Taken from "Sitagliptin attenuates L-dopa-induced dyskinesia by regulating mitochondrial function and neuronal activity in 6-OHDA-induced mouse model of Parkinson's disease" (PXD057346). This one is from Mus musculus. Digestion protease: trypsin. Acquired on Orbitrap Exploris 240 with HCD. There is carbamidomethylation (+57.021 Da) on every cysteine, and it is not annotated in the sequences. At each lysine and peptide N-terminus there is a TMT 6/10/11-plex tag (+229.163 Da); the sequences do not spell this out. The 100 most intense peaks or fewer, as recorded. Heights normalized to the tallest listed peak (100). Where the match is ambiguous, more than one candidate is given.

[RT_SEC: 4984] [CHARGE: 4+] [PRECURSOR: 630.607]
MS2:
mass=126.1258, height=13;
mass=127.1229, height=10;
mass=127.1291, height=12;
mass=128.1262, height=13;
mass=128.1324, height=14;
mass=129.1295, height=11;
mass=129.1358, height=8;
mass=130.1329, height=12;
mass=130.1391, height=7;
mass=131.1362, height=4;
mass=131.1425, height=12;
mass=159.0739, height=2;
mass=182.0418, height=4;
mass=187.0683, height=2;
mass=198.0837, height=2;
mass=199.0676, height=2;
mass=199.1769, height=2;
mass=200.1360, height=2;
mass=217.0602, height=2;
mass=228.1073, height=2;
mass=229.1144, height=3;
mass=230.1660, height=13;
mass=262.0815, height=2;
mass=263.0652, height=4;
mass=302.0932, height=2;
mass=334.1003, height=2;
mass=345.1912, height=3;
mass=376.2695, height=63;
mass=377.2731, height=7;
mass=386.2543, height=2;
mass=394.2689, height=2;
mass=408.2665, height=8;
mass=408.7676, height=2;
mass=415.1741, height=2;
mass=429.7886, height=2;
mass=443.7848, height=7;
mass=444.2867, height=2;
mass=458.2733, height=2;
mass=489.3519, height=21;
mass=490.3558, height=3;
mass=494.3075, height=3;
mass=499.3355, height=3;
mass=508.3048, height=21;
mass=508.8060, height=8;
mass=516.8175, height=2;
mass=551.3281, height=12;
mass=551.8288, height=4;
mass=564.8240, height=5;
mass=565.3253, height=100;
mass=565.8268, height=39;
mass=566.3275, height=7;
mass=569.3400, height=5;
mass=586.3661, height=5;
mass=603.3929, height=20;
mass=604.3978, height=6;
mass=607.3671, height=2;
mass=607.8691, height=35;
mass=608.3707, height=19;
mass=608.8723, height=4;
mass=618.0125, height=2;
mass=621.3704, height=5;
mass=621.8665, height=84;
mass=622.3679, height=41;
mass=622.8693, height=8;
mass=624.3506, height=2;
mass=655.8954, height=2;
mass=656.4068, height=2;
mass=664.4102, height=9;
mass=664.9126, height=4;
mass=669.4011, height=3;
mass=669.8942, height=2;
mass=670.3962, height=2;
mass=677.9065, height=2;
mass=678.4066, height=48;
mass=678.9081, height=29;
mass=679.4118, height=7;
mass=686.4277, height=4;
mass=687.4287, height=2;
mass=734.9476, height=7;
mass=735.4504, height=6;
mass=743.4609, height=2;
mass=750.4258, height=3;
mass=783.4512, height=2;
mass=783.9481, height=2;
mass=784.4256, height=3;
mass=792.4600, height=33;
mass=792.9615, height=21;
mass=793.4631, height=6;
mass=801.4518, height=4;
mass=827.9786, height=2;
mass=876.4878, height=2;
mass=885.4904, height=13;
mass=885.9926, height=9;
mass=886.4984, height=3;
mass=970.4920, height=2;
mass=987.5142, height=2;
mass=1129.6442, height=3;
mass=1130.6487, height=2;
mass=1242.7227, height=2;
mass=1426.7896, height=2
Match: DLKAENLLLDADM[Oxidation]NIK
Match probability: 99%
Intensity explained: 85%
Backbone bonds with an ion: 15 of 15
Neutral mass: 2518.399 Da
Order not fixed by the main ion series: none
Peaks accounted for:
565.3253	b6(2+)
621.8665	b7(2+)
376.2695	y1
678.4066	b8(2+)
622.3679	b7(2+) iso1
565.8268	b6(2+) iso1
792.4600	b10(2+)
678.9081	b8(2+) iso1
489.3519	y2
508.3048	b5(2+)
792.9615	b10(2+) iso1
603.3929	y3
128.1324	reporter
885.4904	b12(2+)
128.1262	reporter
126.1258	reporter
230.1660	intact tag
131.1425	reporter
130.1329	reporter
127.1291	reporter
129.1295	reporter
127.1229	reporter
885.9926	b12(2+) iso1
129.1358	reporter
622.8693	b7(2+) iso2
408.2665	b3(2+)
508.8060	b5(2+) iso1
443.7848	b4(2+)
734.9476	b9(2+)
130.1391	reporter
679.4118	b8(2+) iso2
566.3275	b6(2+) iso2
377.2731	y1 iso1
735.4504	b9(2+) iso1
604.3978	y3 iso1
793.4631	b10(2+) iso2
586.3661	y3-NH3
686.4277	y4-CH4SO
263.0652	internal DM[Oxidation]
801.4518	y5-CH4SO
131.1362	reporter
345.1912	b1
490.3558	y2 iso1
1129.6442	b6
229.1144	internal LD
886.4984	b12(2+) iso2
669.4011	b8-H2O(2+)
750.4258	y4
302.0932	internal DAD
262.0815	internal M[Oxidation]N
187.0683	internal DA
159.0739	internal DA-CO
670.3962	b8-NH3(2+) iso1
669.8942	b8-NH3(2+)
444.2867	b4(2+) iso1
1130.6487	b6 iso1
783.9481	b10-NH3(2+)
334.1003	internal ADM[Oxidation]
827.9786	b11(2+)
987.5142	y7-CH4SO
1242.7227	b7
876.4878	b12-H2O(2+)
687.4287	y4-CH4SO iso1
783.4512	b10-H2O(2+)
415.1741	internal LDAD
408.7676	b3(2+) iso1
458.2733	b2